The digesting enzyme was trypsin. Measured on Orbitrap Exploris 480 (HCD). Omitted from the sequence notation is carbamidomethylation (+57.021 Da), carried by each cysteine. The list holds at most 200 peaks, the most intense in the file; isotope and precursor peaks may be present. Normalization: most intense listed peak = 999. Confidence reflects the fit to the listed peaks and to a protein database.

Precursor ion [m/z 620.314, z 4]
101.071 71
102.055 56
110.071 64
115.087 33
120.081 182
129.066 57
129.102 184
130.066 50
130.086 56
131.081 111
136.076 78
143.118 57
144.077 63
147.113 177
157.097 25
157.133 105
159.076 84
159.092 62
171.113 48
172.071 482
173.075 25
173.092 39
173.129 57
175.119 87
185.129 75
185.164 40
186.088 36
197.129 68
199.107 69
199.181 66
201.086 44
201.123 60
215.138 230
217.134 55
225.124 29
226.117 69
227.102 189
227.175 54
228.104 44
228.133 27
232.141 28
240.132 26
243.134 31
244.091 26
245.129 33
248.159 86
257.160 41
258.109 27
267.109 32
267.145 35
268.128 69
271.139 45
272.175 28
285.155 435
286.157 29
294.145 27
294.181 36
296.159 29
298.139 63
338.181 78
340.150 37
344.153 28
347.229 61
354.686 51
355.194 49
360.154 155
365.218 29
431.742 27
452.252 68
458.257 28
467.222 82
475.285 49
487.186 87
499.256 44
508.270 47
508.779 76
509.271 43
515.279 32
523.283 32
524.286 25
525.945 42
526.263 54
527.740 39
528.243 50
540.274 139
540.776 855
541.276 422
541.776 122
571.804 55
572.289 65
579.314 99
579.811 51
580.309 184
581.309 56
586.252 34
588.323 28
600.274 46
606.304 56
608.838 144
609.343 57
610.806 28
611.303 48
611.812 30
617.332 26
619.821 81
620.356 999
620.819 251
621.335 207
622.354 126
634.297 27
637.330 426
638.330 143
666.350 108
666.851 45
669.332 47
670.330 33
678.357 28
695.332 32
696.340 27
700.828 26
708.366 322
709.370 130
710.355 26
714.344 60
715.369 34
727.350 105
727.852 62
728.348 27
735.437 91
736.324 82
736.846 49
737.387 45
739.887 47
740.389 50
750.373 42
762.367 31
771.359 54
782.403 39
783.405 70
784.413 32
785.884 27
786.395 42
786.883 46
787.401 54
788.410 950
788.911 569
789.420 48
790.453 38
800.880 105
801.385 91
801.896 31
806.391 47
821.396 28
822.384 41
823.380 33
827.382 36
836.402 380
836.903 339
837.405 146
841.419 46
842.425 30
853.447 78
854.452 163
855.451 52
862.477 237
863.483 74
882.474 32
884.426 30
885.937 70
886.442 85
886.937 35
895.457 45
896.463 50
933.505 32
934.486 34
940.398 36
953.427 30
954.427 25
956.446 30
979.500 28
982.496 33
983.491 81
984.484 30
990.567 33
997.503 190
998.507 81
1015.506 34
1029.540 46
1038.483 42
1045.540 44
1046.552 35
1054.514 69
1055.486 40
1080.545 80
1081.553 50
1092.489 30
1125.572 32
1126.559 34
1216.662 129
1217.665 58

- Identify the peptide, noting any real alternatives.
  TVHEIDSDSALREFAVAGGASAFK - 0.99

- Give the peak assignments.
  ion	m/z
y1 +K	147.113
y2 +F	294.181
y3 +A	365.218
y4 +S	452.252
y5 +A	523.283
y7 +GG	637.330
y8 +A	708.366
y8 2+	354.686
y21 3+	714.344
b2 +TV	201.123
b3 +H	338.181
b4 +E	467.222
b5 +I	580.309
b6 +D	695.332
b10 2+	528.243
b13 2+ +LRE	727.350
b14 2+ +F	800.880
b15 2+ +A	836.402
b16 2+ +V	885.937
y1-H2O	129.102
y1-NH3	130.086
y20-H2O 2+	997.503
a2	173.129
internal-AGG	186.088
internal-VAG	228.133
imm E	102.055
imm H	110.071
imm F	120.081
b5 isotope	581.309
y7 isotope	638.330
b6 isotope	696.340
y8 isotope	709.370
b13 2+ isotope	727.852
b13 2+ 2nd isotope	728.348
b14 2+ isotope	801.385
b15 2+ isotope	836.903
b15 2+ 2nd isotope	837.405
b16 2+ isotope	886.442
b16 2+ 2nd isotope	886.937
Further peaks fit a co-eluting peptide: NGIPFDPEKPFVTSGVR [z=3] - b2 172.071, y1 175.119, b3 285.155, y8 862.477, y9 990.567, y11 1216.662